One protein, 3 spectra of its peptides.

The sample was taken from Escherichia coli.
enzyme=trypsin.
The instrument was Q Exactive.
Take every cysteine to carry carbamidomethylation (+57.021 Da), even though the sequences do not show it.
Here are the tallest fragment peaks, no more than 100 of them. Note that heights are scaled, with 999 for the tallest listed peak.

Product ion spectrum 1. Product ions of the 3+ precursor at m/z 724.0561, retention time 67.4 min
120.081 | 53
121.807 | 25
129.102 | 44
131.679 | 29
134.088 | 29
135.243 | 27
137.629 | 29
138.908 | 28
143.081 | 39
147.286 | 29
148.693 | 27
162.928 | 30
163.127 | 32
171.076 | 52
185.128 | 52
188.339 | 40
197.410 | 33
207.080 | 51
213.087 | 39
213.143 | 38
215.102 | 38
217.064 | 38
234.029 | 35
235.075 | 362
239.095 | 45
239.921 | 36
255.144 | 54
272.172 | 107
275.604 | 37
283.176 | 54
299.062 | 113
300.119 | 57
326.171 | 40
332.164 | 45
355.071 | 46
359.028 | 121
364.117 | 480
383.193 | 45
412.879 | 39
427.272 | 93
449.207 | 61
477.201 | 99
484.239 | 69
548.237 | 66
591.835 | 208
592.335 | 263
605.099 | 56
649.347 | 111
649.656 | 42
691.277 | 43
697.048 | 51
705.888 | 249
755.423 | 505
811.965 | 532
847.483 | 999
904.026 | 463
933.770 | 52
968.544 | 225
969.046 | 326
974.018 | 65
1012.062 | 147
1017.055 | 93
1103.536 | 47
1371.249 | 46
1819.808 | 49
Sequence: M(+15.99)SEIAIVLDEAERLNVVPR (near certain, 99%)
Peak labels: b2-CH4SO (171.08) | internal IA (185.13) | a2 (207.08) | b2-H2O (217.06) | b2 (235.08) | y2-NH3 (255.14) | y2 (272.17) | b3-CH4SO (300.12) | b3 (364.12) | y7 2+ (427.27) | a4 (449.21) | b4 (477.20) | b5-CH4SO (484.24) | b5 (548.24) | y10 2+ (591.84) | y10 2+ 13C (592.34) | y11 2+ (649.35) | y12 2+ (705.89) | y13 2+ (755.42) | y14 2+ (811.97) | y15 2+ (847.48) | y16 2+ (904.03) | y17 2+ (968.54) | y17 2+ 13C (969.05) | y18 2+ (1012.06)

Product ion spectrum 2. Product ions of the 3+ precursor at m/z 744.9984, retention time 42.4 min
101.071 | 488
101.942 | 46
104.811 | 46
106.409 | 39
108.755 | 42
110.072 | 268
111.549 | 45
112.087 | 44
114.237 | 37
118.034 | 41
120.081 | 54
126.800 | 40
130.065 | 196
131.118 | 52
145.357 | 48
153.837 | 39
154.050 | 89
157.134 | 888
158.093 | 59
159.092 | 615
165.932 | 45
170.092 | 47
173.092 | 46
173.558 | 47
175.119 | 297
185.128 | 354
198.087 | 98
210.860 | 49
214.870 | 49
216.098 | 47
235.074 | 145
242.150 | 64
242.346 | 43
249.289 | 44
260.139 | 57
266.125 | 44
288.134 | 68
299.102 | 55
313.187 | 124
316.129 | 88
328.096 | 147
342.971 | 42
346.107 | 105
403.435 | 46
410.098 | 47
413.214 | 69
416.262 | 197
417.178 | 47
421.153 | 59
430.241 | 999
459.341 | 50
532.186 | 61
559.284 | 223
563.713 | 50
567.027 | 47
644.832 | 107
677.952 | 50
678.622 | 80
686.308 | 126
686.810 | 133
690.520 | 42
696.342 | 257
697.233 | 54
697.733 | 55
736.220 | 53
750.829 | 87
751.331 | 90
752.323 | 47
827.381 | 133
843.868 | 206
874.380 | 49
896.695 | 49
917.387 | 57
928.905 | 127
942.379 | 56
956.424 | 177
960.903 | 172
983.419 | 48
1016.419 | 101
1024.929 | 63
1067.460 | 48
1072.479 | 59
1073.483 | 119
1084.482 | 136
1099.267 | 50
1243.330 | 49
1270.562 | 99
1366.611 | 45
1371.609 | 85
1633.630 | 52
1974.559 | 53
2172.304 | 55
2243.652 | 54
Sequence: ALQSM(+15.99)WETWQEMHEPGTR (near certain, 99%)
Peak labels: imm. Q (101.07) | imm. H (110.07) | imm. R-NH3 (112.09) | a2 (157.13) | y1-NH3 (158.09) | imm. W (159.09) | y1 (175.12) | b2 (185.13) | internal QS-H2O (198.09) | internal QS (216.10) | internal SM(+15.99) (235.07) | internal LQ (242.15) | internal TW-CO (260.14) | internal TW (288.13) | b3 (313.19) | internal WE (316.13) | y4-NH3 (413.21) | internal WET (417.18) | internal SM(+15.99)W (421.15) | y4 (430.24) | y5 (559.28) | y11 2+ (686.31) | y11 2+ 13C (686.81) | y6 (696.34) | y12 2+ (750.83) | y12 2+ 13C (751.33) | y7 (827.38) | y13 2+ (843.87) | y14 2+ (917.39) | y15-CH4SO 2+ (928.91) | y8 (956.42) | y15 2+ (960.90) | y16-NH3 2+ (1016.42) | y16 2+ (1024.93) | y9-NH3 (1067.46) | y9 (1084.48) | y10 (1270.56) | y11 (1371.61)

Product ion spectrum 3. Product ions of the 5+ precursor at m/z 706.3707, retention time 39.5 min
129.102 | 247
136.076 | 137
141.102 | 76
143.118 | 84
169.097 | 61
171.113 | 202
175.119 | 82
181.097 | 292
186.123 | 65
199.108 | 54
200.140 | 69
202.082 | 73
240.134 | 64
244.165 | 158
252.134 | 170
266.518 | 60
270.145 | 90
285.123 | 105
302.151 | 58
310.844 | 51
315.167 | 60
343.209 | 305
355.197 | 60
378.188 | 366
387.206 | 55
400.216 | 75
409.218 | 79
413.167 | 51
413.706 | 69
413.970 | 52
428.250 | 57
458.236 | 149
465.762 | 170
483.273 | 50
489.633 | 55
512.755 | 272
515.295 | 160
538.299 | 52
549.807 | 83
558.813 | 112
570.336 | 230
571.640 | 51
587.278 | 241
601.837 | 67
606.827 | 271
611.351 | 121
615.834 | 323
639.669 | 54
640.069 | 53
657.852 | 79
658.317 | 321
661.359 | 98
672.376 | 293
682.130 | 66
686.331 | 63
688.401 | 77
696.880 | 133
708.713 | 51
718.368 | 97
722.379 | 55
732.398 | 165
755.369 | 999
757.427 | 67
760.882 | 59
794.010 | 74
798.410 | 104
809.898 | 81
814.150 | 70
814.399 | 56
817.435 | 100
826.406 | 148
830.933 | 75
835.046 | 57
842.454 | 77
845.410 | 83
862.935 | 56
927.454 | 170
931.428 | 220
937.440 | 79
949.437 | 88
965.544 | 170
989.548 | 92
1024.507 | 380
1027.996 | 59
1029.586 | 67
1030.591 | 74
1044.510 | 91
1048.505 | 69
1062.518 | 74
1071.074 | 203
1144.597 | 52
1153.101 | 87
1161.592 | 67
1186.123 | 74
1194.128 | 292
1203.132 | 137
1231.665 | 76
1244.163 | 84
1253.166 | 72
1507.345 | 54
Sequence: AVTAHHTVLVSNIIGVERNEYTVPTAPAEDAPR (near certain, 99%)
Peak labels: imm. Y (136.08) | internal AP-CO (141.10) | a2 (143.12) | internal AP (169.10) | b2 (171.11) | y1 (175.12) | internal PT-H2O (181.10) | internal PT (199.11) | internal SN (202.08) | internal APA (240.13) | a3 (244.17) | internal PTA-H2O (252.13) | internal PTA (270.15) | b9 3+ (310.84) | internal SNI (315.17) | y3 (343.21) | y7 2+ (378.19) | b8-H2O 2+ (400.22) | b8 2+ (409.22) | internal PAED (413.17) | y8 2+ (413.71) | internal SNII (428.25) | y4 (458.24) | b9 2+ (465.76) | y10 2+ (512.76) | b10 2+ (515.30) | b11-H2O 2+ (549.81) | b11 2+ (558.81) | y5 (587.28) | b12-H2O 2+ (606.83) | b12 2+ (615.83) | y6 (658.32) | b13 2+ (672.38) | b7 (718.37) | y7 (755.37) | b15 2+ (757.43) | b8 (817.44) | y8 (826.41) | y9 (927.45) | y10 (1024.51) | y19-NH3 2+ (1028.00) | b10 (1029.59) | b10 13C (1030.59) | b20 2+ (1071.07) | b22-H2O 2+ (1194.13) | b22 2+ (1203.13) | b23-NH3 2+ (1244.16)

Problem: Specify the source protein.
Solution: Biosynthetic arginine decarboxylase (speA, Q8XCX9).

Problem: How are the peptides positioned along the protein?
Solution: MSEIAIVLDEAERLNVVPR (200-218), AVTAHHTVLVSNIIGVERNEYTVPTAPAEDAPR (364-396), ALQSMWETWQEMHEPGTR (397-414).

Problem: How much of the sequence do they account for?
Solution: The protein has 658 residues and they cover 70 of them (11%).